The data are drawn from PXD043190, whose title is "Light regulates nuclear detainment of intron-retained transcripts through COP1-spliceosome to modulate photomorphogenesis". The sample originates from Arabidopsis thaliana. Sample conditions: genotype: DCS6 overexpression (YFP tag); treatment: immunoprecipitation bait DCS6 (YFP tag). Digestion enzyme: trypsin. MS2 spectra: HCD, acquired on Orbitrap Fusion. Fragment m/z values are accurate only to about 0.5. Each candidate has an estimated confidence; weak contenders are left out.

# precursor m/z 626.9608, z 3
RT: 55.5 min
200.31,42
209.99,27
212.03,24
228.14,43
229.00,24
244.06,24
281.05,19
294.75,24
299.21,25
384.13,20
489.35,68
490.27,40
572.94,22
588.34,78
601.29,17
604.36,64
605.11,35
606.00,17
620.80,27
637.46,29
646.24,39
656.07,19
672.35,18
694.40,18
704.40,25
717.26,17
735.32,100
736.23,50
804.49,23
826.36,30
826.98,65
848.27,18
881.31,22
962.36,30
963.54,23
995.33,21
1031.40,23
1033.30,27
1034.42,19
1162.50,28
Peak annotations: 200.31 (a2); 209.99 (b2-H2O); 228.14 (b2); 384.13 (y3-H2O); 489.35 (y4); 572.94 (b10++ or y10-H2O++); 604.36 (y5); 646.24 (y11++); 694.40 (y12-H2O++); 717.26 (b6); 735.32 (y6); 736.23 (y6 isotope); 826.36 (y14++); 848.27 (y7); 962.36 (y8); 963.54 (y8 isotope); 1031.40 (b9); 1033.30 (y9); 1034.42 (y9 isotope); 1162.50 (y10)
Proposed peptide: NIDMDKEANIMDSLNR [almost certain, 99%]
Modifications: none | Elemental formula: C75H127N23O29S2 | Calculated mass: 1877.8611 Da | Explained intensity: 55% | Cleavages seen: 9 of 15 | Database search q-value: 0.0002 | Measured neutral mass: 1877.861 Da